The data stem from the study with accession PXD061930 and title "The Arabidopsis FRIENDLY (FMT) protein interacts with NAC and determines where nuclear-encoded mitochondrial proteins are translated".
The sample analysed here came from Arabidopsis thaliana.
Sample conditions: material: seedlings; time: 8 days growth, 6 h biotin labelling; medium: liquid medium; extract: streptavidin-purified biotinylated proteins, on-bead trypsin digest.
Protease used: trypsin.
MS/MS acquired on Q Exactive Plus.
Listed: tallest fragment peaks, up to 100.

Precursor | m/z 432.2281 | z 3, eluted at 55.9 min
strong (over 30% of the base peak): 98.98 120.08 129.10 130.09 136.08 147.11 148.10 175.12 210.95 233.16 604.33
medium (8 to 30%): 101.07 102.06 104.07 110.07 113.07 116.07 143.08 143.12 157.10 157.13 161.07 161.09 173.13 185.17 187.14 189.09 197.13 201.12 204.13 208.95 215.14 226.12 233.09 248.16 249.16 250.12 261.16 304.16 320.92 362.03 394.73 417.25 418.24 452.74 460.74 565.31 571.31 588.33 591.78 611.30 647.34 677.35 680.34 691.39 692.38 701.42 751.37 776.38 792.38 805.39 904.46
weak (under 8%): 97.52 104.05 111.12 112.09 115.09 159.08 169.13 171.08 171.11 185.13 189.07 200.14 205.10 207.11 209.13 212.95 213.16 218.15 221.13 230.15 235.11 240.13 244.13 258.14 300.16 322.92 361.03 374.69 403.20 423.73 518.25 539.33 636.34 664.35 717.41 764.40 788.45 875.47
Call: NYIKEETIER, 90%
PTMs: none
Calculated monoisotopic mass: 1293.6565 Da
Mass error: +4.6 ppm
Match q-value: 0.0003
Residues whose order the peaks leave open: N1-I3, E6-T7
Marked peaks: 102.06 (immonium E); 112.09 (immonium R-NH3); 136.08 (immonium Y); 175.12 (y1); 209.13 (y3++); 250.12 (a2); 304.16 (y2); 417.25 (y3); 452.74 (y7++); 647.34 (y5); 776.38 (y6); 904.46 (y7)